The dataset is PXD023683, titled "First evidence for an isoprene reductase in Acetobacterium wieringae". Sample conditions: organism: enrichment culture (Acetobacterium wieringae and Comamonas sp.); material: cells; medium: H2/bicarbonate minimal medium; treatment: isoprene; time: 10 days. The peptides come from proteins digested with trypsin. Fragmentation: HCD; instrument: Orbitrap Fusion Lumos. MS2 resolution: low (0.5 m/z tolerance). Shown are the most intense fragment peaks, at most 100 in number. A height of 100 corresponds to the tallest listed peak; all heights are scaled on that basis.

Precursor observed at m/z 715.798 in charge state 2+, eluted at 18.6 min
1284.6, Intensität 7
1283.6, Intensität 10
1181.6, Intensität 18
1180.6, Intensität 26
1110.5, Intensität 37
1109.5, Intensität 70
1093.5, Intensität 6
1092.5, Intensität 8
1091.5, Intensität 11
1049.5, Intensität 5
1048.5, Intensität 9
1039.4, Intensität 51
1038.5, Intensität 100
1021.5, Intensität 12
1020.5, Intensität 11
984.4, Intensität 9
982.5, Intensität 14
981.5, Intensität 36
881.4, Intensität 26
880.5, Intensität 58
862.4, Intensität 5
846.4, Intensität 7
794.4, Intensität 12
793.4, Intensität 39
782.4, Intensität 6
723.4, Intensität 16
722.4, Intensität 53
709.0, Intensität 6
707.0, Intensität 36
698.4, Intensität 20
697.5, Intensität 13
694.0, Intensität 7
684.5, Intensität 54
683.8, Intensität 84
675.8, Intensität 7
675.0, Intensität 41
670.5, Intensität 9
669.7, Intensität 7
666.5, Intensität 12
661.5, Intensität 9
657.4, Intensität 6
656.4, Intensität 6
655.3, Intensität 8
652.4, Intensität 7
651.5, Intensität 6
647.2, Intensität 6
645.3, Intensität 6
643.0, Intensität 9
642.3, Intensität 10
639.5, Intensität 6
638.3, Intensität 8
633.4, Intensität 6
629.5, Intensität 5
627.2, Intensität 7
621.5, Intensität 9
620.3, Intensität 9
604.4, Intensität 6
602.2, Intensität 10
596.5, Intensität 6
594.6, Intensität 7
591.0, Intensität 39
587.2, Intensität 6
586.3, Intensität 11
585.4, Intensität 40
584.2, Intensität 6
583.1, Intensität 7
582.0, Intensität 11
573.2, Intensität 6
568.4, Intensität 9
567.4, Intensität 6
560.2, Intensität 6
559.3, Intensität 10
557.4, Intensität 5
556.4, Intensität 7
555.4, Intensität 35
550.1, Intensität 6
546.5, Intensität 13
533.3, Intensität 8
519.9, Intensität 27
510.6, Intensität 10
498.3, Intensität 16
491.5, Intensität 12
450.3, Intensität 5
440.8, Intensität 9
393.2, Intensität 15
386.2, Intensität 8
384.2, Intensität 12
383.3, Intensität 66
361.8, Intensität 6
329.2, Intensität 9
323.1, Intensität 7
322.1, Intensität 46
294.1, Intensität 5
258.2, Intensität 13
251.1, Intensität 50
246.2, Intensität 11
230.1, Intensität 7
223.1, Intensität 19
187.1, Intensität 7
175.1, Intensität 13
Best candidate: M(ox)CAAGTSAHSDHAR
ID confidence: 0.99
Next best: n/a
Mods: oxidation on M1
Monoisotopic mass: 1429.5827 Da
Cleavages seen: 13 of 13
Observed mass: 1429.581 Da
Order not shown by the fragments: none
Labelled peaks: 175.1 [y1]; 223.1 [a2]; 246.2 [y2]; 251.1 [b2]; 294.1 [a3]; 322.1 [b3]; 383.3 [y3]; 384.2 [y3 iso1]; 393.2 [b4]; 440.8 [y8^2+]; 450.3 [b5]; 491.5 [y9^2+]; 498.3 [y4]; 519.9 [y10^2+]; 533.3 [b6-H2O]; 546.5 [y11-H2O^2+]; 555.4 [y11^2+]; 567.4 [y5-H2O]; 568.4 [y5-NH3]; 585.4 [y5]; 586.3 [y5 iso1]; 591.0 [y12^2+]; 620.3 [b7-H2O]; 638.3 [b7]; 642.3 [y13^2+]; 707.0 [precursor-H2O^2+]; 722.4 [y6]; 723.4 [y6 iso1]; 793.4 [y7]; 794.4 [y7 iso1]; 846.4 [b9]; 862.4 [y8-H2O]; 880.5 [y8]; 881.4 [y8 iso1]; 981.5 [y9]; 982.5 [y9 iso1]; 1020.5 [y10-H2O]; 1021.5 [y10-NH3]; 1038.5 [y10]; 1039.4 [y10 iso1]; 1048.5 [b11]; 1049.5 [b11 iso1]; 1091.5 [y11-H2O]; 1109.5 [y11]; 1110.5 [y11 iso1]; 1180.6 [y12]; 1181.6 [y12 iso1]; 1283.6 [y13]; 1284.6 [y13 iso1]